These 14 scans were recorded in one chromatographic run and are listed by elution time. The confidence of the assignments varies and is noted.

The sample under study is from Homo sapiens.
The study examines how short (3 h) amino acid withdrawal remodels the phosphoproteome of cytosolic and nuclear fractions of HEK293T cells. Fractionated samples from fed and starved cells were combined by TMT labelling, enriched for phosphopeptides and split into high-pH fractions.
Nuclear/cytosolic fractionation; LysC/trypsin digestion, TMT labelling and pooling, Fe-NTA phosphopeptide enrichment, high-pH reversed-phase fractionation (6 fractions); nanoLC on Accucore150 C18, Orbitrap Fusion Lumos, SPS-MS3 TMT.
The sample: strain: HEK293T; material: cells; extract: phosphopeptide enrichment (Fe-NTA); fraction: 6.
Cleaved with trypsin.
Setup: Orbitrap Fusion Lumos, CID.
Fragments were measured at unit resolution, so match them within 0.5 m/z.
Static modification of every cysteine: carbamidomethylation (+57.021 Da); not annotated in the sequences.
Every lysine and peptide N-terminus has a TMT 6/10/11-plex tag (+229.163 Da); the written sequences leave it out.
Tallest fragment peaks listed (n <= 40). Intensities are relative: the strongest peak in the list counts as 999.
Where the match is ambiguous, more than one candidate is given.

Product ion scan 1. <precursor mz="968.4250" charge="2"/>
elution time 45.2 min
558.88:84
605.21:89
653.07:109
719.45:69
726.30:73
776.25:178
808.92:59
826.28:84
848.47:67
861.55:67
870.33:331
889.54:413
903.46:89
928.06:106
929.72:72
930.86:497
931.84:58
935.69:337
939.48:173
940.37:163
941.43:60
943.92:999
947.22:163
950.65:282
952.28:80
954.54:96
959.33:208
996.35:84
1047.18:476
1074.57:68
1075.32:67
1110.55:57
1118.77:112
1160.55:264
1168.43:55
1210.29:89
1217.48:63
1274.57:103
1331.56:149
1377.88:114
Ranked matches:
1. GFGDGYNGYGGGPGGGNFG [probable]
Chemical formula: C83[13C]4H115N22[15N]O28; Calculated mass: 1934.8386 Da; From protein: Heterogeneous nuclear ribonucleoproteins A2/B1 (HNRNPA2B1, P22626); Protein's organism: Homo sapiens
Fragment annotation:
605.21  y7
719.45  y9
776.25  y10
826.28  b6
939.48  y11
940.37  b7
941.43  b7 M+1
959.33  precursor-H2O²⁺
996.35  y12
1110.55  y13
1160.55  b9
1217.48  b10
1274.57  b11
1331.56  b12

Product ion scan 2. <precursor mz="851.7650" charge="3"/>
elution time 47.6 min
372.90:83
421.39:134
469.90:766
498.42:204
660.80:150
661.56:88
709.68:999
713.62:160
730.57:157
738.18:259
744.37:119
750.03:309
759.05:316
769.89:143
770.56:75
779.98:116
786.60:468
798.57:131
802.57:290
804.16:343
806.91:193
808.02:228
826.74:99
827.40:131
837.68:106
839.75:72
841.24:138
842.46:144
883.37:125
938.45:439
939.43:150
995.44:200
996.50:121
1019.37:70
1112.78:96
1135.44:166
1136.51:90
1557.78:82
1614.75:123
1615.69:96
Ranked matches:
1. VPASETS[Phospho]PGPPPMGPPPPSSK via the M+1 peak [likely]
2. VPAS[Phospho]ETSPGPPPMGPPPPSSK via the M+1 peak [unlikely]
3. VPASET[Phospho]SPGPPPMGPPPPSSK via the M+1 peak [unlikely]
From protein: Steroid receptor RNA activator 1 (SRA1, Q9HD15); Protein's organism: Homo sapiens
Fragment annotation for the first candidate:
372.90  y5²⁺
421.39  y6²⁺
469.90  y7²⁺
498.42  y8²⁺
660.80  y11²⁺
709.68  y12²⁺
713.62  b12²⁺
730.57  b13-H3PO4²⁺
738.18  y13²⁺
744.37  y5
759.05  b14-H3PO4²⁺
770.56  b13-H2O²⁺
786.60  y14²⁺
808.02  b14²⁺
883.37  b7-H3PO4
938.45  y7
939.43  y7 M+1
995.44  y8
1019.37  y18-H2O²⁺
1112.78  y20²⁺
1135.44  b9
1136.51  b9 M+1
1557.78  b13
1614.75  b14
1615.69  b14 M+1

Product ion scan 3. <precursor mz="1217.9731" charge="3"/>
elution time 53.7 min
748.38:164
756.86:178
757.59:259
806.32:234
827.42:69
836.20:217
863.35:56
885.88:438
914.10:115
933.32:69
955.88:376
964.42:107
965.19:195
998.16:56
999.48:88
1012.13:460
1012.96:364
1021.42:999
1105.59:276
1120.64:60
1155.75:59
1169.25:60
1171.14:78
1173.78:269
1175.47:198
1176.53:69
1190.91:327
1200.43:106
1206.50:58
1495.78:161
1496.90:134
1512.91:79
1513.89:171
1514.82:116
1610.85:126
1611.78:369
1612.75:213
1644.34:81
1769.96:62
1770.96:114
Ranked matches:
1. KQEGPATQVDSAVGTLPATS[Phospho]PQSTSVQ[Deamidated]AK [likely]
2. KQEGPATQVDSAVGTLPATS[Phospho]PQ[Deamidated]STSVQAK [unlikely]
From protein: Isoform 6 of Treacle protein (TCOF1, Q13428-6); Protein's organism: Homo sapiens
Fragment annotation for the first candidate:
756.86  b10²⁺
806.32  y13²⁺
827.42  b3-NH3
836.20  b12²⁺
885.88  b13²⁺
955.88  b15-H2O²⁺ or b15-NH3²⁺
964.42  b15²⁺
1012.13  b16-H2O²⁺
1021.42  b16²⁺
1105.59  b18²⁺
1155.75  b19²⁺
1175.47  y9
1176.53  y9 M+1
1495.78  b10-NH3
1496.90  b10-NH3 M+1
1512.91  b10
1513.89  y13-H3PO4
1611.78  y13
1612.75  y13 M+1
1769.96  b13

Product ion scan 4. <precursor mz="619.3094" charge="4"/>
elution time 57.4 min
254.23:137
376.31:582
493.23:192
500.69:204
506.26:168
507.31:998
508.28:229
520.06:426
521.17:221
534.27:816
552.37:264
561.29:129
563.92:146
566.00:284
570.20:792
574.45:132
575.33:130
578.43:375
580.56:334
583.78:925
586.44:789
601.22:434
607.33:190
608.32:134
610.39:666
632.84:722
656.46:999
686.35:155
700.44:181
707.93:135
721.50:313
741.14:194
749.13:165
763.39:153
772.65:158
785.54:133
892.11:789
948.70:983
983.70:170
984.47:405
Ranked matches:
1. TS[Phospho]QDYQALTVHDNLAMK via the M+1 peak [likely]
2. T[Phospho]SQDYQALTVHDNLAMK via the M+1 peak [unlikely]
3. TSQDY[Phospho]QALTVHDNLAMK via the M+1 peak [unlikely]
From protein: Condensin complex subunit 3 (NCAPG, Q9BPX3); Protein's organism: Homo sapiens
Fragment annotation for the first candidate:
254.23  y2²⁺
376.31  y1
507.31  y2
508.28  y2 M+1
552.37  b7²⁺
561.29  y3-NH3
578.43  y3
610.39  b9-H3PO4²⁺
686.35  y10²⁺
721.50  y11²⁺
741.14  b4
785.54  y12²⁺
892.11  b13²⁺
948.70  b14²⁺

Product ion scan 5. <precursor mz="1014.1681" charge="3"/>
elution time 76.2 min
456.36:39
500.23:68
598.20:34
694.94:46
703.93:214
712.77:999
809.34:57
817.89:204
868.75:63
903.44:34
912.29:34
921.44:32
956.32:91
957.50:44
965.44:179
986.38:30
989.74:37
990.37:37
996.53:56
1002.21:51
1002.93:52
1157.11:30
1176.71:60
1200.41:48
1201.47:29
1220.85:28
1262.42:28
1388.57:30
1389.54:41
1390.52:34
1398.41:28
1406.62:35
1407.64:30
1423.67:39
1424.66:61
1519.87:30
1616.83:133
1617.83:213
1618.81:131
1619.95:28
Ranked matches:
1. LIPSVGS[Phospho]PASSTPLPPDGTGPN[Deamidated]STPNNR [possible]
2. LIPSVGS[Phospho]PASSTPLPPDGTGPNSTPNNR via the M+1 peak [unlikely]
3. LIPSVGS[Phospho]PASSTPLPPDGTGPNSTPN[Deamidated]NR [unlikely]
4. LIPSVGS[Phospho]PASSTPLPPDGTGPNSTPNN[Deamidated]R [unlikely]
From protein: B-cell CLL/lymphoma 9 protein (BCL9, O00512); Protein's organism: Homo sapiens
Fragment annotation for the first candidate:
456.36  b2
500.23  y4
703.93  y14-H2O²⁺ or b12²⁺
712.77  y14²⁺
817.89  y16²⁺
1424.66  y14
1616.83  b14
1617.83  y16-NH3
1618.81  y16-NH3 M+1

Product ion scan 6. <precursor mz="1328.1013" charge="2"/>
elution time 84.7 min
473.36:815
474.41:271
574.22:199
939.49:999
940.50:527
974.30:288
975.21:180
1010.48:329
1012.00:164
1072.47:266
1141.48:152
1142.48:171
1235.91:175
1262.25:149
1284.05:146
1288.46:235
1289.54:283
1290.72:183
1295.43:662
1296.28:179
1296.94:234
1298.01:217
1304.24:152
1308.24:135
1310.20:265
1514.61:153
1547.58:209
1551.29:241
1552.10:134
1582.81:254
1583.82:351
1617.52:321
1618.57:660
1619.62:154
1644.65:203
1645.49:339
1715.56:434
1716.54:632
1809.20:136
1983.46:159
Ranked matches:
1. DNDS[Phospho]ESDYMFMAPGAGAIPK via the M+1 peak [possible]
2. DNDSES[Phospho]DYMFMAPGAGAIPK via the M+1 peak [unlikely]
From protein: Insulin receptor substrate 4 (IRS4, O14654); Protein's organism: Homo sapiens
Fragment annotation for the first candidate:
473.36  y2
474.41  y2 M+1
574.22  b3
939.49  y8
940.50  y8 M+1
974.30  b7-H3PO4
975.21  b7-H3PO4 M+1
1010.48  y9
1072.47  b7
1141.48  y10
1288.46  y11
1582.81  y13
1617.52  b12-H3PO4
1644.65  b11
1715.56  b12

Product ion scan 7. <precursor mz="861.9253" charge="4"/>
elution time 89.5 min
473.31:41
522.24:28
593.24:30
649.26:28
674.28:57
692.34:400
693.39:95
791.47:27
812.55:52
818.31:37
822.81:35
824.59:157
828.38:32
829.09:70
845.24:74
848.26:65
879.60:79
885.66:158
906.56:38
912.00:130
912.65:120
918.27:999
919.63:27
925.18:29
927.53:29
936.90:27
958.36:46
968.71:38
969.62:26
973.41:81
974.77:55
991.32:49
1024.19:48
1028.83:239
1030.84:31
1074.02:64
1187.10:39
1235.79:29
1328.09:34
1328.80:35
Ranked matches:
1. YLSVPPSPNISTSESRS[Phospho]PPEGDTTLFLSR via the M+1 peak [possible]
2. YLSVPPSPNISTSESRSPPEGDT[Phospho]TLFLSR via the M+1 peak [unlikely]
3. YLSVPPSPNISTSESRSPPEGDTT[Phospho]LFLSR via the M+1 peak [unlikely]
4. YLSVPPSPNISTSES[Phospho]RSPPEGDTTLFLSR via the M+1 peak [unlikely]
Fragment annotation for the first candidate:
522.24  y4
593.24  b3
692.34  b4
693.39  b4 M+1
824.59  y22³⁺
828.38  y14²⁺
918.27  y25³⁺
973.41  b7 or b16²⁺
1074.02  y19²⁺
1187.10  y22-H3PO4²⁺

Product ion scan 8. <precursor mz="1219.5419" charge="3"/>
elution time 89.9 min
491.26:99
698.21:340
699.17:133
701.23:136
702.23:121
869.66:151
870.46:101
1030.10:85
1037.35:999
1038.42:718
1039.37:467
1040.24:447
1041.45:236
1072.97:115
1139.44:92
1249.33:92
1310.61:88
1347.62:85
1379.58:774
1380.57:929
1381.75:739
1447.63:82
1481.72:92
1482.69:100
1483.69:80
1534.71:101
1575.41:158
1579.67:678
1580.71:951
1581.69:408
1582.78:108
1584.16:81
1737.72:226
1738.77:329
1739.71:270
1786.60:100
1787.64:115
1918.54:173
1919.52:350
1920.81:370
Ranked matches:
1. LYQSAGGMPGGMPGGFPGGGAPPSGGASS[Phospho]GPTIEEVD via the M+1 peak [unlikely]
2. LYQSAGGMPGGMPGGFPGGGAPPSGGAS[Phospho]SGPTIEEVD via the M+1 peak [unlikely]
3. LYQSAGGMPGGMPGGFPGGGAPPS[Phospho]GGASSGPTIEEVD via the M+1 peak [unlikely]
4. LYQSAGGMPGGMPGGFPGGGAPPSGGASSGPT[Phospho]IEEVD via the M+1 peak [unlikely]
Fragment annotation for the first candidate:
491.26  y4
869.66  b16²⁺
1030.10  b21-H2O²⁺
1037.35  b8
1038.42  b8 M+1
1379.58  b12
1481.72  y16-H3PO4
1482.69  y15
1483.69  y15 M+1
1534.71  b33-H3PO4²⁺
1579.67  y16
1737.72  b16
1918.54  y21

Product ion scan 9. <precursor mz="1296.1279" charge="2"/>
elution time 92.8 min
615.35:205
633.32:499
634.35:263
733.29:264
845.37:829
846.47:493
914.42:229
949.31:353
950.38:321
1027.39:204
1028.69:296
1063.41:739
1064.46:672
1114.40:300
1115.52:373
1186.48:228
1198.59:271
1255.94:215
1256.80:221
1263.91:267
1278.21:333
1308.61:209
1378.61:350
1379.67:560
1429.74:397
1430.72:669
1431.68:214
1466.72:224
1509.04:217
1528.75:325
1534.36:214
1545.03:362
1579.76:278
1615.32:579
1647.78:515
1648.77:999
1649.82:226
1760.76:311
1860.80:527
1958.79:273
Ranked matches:
1. EGFGLSEN[Deamidated]PFASLS[Phospho]PDEQK [probable]
Chemical formula: C106[13C]8H174N23[15N]2O41P; Calculated mass: 2590.2246 Da; From protein: Nucleoporin NUP42 (NUP42, O15504); Protein's organism: Homo sapiens
Fragment annotation:
615.35  y3-H2O
633.32  y3
634.35  y3 M+1
733.29  b5
845.37  y5
846.47  y5 M+1
914.42  y6-H3PO4
949.31  b7
1027.39  y7-H3PO4
1308.61  b10
1379.67  b11
1429.74  y11-H3PO4
1430.72  y10
1431.68  y10 M+1
1466.72  b12
1579.76  b13
1648.77  b14-H3PO4
1649.82  b14-H3PO4 M+1
1760.76  y14-H3PO4
1860.80  b16-H3PO4
1958.79  b16

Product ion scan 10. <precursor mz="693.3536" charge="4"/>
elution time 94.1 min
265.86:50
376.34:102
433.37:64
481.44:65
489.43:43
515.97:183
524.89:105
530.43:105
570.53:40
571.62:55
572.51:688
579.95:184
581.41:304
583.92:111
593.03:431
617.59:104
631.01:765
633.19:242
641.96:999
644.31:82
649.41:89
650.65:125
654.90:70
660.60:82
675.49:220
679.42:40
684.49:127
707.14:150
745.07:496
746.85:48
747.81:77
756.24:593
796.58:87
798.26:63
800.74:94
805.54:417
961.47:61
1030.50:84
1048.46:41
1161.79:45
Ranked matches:
1. VGSPLDYSLVDLPSTN[Deamidated]GQS[Phospho]PGK [probable]
Chemical formula: C113[13C]8H195N26[15N]2O43P; Calculated mass: 2769.3880 Da; From protein: Remodeling and spacing factor 1 (RSF1, Q96T23); Protein's organism: Homo sapiens
Fragment annotation:
265.86  y3²⁺
376.34  y1
433.37  y2
481.44  b7²⁺
524.89  b8²⁺
530.43  y3
570.53  b4
581.41  b9²⁺
593.03  y10-H3PO4²⁺ or y9²⁺
631.01  b10²⁺
641.96  y10²⁺
649.41  y11-H3PO4²⁺
707.14  y12-H3PO4²⁺
745.07  b12²⁺
746.85  y12-H2O²⁺
756.24  y12²⁺
796.58  y13-H2O²⁺
798.26  b6
805.54  y13²⁺
961.47  b7
1030.50  b8-H2O
1048.46  b8
1161.79  b9

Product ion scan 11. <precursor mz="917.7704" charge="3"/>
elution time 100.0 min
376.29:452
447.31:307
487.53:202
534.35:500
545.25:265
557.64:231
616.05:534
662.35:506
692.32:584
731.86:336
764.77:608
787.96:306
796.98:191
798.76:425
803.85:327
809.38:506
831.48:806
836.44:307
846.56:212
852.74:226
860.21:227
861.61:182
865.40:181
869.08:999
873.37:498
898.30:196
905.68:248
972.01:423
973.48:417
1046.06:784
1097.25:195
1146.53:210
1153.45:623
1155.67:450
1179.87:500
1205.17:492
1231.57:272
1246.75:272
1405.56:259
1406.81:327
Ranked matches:
1. SPMFPALGEASS[Phospho]DDDLFQSAK [possible]
2. SPMFPALGEAS[Phospho]SDDDLFQSAK [possible]
Fragment annotation for the first candidate:
376.29  y1
447.31  y2
487.53  b7²⁺
534.35  y3
545.25  b3
616.05  b10²⁺
662.35  y4
692.32  b4
796.98  y12²⁺
809.38  y5
852.74  y13-NH3²⁺ or y13-H2O²⁺
861.61  y13²⁺
972.01  b16²⁺
973.48  b7
1153.45  b19²⁺

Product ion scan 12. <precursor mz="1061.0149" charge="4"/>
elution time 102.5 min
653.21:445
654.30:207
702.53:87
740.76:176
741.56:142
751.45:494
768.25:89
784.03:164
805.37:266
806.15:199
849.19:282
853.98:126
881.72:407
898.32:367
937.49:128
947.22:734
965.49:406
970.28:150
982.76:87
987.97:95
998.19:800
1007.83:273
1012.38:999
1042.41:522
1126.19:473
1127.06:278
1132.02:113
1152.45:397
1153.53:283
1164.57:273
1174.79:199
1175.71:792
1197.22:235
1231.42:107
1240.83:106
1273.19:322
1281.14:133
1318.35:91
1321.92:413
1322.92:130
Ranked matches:
1. ESQLAHIKDEPPPLS[Phospho]PAPLT[Phospho]PAT[Phospho]PSSLDPFFSR [likely]
2. ES[Phospho]QLAHIKDEPPPLSPAPLT[Phospho]PAT[Phospho]PSSLDPFFSR [unlikely]
Fragment annotation for the first candidate:
653.21  y5
654.30  y5 M+1
702.53  y13-H3PO4²⁺ or y12²⁺
740.76  b9²⁺
751.45  y13²⁺ or b17-H3PO4³⁺
768.25  y6
805.37  b10²⁺
853.98  b11²⁺ or b19³⁺
898.32  y15²⁺ or y16-H3PO4²⁺
947.22  y16²⁺
970.28  b22³⁺
982.76  y17²⁺
1007.83  b14²⁺
1126.19  b17-H3PO4²⁺ or b27-H3PO4³⁺
1152.45  y10
1153.53  y10 M+1
1174.79  b18-H3PO4²⁺ or b17²⁺
1231.42  b19-H3PO4²⁺
1321.92  b20-H3PO4²⁺

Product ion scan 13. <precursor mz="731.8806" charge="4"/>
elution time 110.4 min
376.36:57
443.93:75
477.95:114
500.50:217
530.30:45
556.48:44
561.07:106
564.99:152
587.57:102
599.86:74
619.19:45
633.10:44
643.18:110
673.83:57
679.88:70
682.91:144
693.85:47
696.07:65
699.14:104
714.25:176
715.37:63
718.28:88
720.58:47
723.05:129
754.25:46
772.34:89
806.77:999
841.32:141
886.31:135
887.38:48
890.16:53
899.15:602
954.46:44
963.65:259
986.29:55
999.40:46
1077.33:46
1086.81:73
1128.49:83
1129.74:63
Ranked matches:
1. GENLENIEPLQ[Deamidated]VSFAVLSS[Phospho]PNK [possible]
2. GENLENIEPLQVSFAVLSS[Phospho]PNK via the M+1 peak [unlikely]
3. GENLEN[Deamidated]IEPLQVSFAVLSS[Phospho]PNK [unlikely]
From protein: Cell division cycle-associated protein 2 (CDCA2, Q69YH5); Protein's organism: Homo sapiens
Fragment annotation for the first candidate:
477.95  y6²⁺
530.30  b3
564.99  b8²⁺
587.57  y9-H3PO4²⁺
643.18  b4
679.88  y10²⁺
754.25  y4
772.34  b5
841.32  y5
886.31  b6
887.38  b6 M+1
899.15  y14²⁺
963.65  y15²⁺
999.40  b7
1128.49  b8

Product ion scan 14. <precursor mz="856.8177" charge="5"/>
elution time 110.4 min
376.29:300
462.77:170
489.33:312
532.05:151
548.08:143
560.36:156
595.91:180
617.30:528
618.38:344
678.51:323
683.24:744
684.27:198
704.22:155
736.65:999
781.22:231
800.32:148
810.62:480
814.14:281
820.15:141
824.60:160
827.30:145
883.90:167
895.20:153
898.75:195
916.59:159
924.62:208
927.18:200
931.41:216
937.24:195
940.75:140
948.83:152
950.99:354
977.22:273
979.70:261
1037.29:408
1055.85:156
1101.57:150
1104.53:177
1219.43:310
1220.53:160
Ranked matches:
1. EGALT[Phospho]PPPFPSSFELAQENGPGM[Oxidation]QPPVSS[Phospho]PPLGALK via the M+1 peak [unlikely]
2. EGALT[Phospho]PPPFPSSFELAQEN[Deamidated]GPGM[Oxidation]QPPVS[Phospho]SPPLGALK [unlikely]
3. EGALTPPPFPSS[Phospho]FELAQENGPGM[Oxidation]QPPVSS[Phospho]PPLGALK via the M+1 peak [unlikely]
4. EGALTPPPFPS[Phospho]SFELAQENGPGM[Oxidation]QPPVSS[Phospho]PPLGALK via the M+1 peak [unlikely]
Fragment annotation for the first candidate:
376.29  y1
462.77  y7²⁺
489.33  y2
560.36  y3
617.30  y4
683.24  b5-H3PO4
684.27  b5-H3PO4 M+1
736.65  y12²⁺
781.22  b5
800.32  y13²⁺
827.30  y6
924.62  y7
950.99  y16²⁺
979.70  y17²⁺
1055.85  b18-H3PO4²⁺
1104.53  b18²⁺
1219.43  b9
1220.53  b9 M+1